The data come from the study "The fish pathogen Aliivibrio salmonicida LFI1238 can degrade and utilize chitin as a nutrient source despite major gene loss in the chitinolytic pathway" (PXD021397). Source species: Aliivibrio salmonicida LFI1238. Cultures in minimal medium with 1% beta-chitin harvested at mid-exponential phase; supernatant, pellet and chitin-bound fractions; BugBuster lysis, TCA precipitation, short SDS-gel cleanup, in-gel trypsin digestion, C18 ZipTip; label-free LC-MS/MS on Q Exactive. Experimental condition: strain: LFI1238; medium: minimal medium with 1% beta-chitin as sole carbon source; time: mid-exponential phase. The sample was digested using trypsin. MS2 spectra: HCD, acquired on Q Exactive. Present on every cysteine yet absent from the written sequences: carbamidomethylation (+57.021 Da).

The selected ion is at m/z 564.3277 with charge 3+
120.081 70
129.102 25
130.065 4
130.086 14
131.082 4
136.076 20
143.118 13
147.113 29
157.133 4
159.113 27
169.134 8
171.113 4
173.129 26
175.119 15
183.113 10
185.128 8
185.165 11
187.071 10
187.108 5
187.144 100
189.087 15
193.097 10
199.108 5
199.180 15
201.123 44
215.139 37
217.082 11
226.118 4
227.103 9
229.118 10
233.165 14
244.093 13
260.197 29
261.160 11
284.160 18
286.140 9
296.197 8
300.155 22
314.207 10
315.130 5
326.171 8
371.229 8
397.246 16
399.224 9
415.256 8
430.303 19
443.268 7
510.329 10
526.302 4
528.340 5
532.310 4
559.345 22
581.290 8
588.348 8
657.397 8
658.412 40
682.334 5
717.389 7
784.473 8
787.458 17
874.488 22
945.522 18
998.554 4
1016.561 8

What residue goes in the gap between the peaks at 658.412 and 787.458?
A residue mass of 129.043, that of glutamate (E), matches the observed gap of 129.046.

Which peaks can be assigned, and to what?
y1 +K 147.11
y2 +I 260.20
y3^2 +L 187.14
y4 +G 430.30
y5 +E 559.35
y6 +V 658.41
y7 +E 787.46
y8 +S 874.49
y9 +A 945.52
y10 +A 1016.56
b2 +TL 215.14
b4 +SI 415.26
b5 +L 528.34
y1-18 129.10
y1-17 130.09
y10-18 998.55
b3-18 284.16
b4-18 397.25
b5-18 510.33
b6-18 657.40
internal GL-28 143.12
internal GL 171.11
internal LS-28 173.13
internal LS-18 183.11
internal EG 187.07
internal SE-28 189.09
internal LS 201.12
internal SE 217.08
internal EV 229.12
internal LF-28 233.17
internal LF 261.16
internal VEG 286.14
internal LSI-18 296.20
internal EGL 300.16
internal LSI 314.21
internal VEGL 399.22
immonium F 120.08

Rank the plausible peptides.
TLSILFAASEVEGLIK
Confidence in the match: high, 99%

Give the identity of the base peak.
The ion y3^2 accounts for m/z 187.144: the last 3 residues (LIK), charge 2+.